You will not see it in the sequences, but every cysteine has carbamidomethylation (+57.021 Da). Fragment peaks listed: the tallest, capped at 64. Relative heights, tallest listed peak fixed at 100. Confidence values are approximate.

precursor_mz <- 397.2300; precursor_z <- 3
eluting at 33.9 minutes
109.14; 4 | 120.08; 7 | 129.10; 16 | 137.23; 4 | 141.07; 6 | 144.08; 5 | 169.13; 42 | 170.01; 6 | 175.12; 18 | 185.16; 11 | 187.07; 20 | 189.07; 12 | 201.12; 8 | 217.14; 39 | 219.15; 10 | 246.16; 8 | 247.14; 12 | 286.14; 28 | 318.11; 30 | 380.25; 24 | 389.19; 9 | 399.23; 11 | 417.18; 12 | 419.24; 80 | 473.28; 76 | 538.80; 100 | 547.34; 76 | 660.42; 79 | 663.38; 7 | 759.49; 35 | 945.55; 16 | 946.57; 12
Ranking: {"IMGEVIKPFR": "high, 99%"}
Molecular formula: C55H92N14O13S | Monoisotopic mass: 1188.6689 Da | Precursor mass error: -0.6 ppm | Explained intensity: 80% | Protein: L-glyceraldehyde 3-phosphate reductase (gpr2, A0A0D8FTV8) | Location: 62-71 | Specificity: one end was not made by the enzyme
Interpreted peaks:
109.14; 4 (?) | 120.08; 7 (F immonium) | 129.10; 16 (?) | 137.23; 4 (?) | 141.07; 6 (?) | 144.08; 5 (?) | 169.13; 42 (?) | 170.01; 6 (?) | 175.12; 18 (y_1) | 185.16; 11 (?) | 187.07; 20 (int(GE)) | 189.07; 12 (int(MG)) | 201.12; 8 (?) | 217.14; 39 (a_2) | 219.15; 10 (?) | 246.16; 8 (?) | 247.14; 12 (?) | 286.14; 28 (int(GEV)) | 318.11; 30 (int(MGE)) | 380.25; 24 (y_6(2+)) | 389.19; 9 (?) | 399.23; 11 (int(GEVI)) | 417.18; 12 (int(MGEV)) | 419.24; 80 (y_3) | 473.28; 76 (y_8(2+)) | 538.80; 100 (y_9(2+)) | 547.34; 76 (y_4) | 660.42; 79 (y_5) | 663.38; 7 (?) | 759.49; 35 (y_6) | 945.55; 16 (y_8) | 946.57; 12 (?)

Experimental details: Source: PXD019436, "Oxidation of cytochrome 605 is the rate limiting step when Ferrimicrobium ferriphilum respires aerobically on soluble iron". Sample species: Ferrimicrobium acidiphilum DSM 19497. Experimental condition: strain: DSM 19497; material: cells. The protease here was trypsin. The measurements used Orbitrap Fusion as the mass spectrometer and HCD for fragmentation.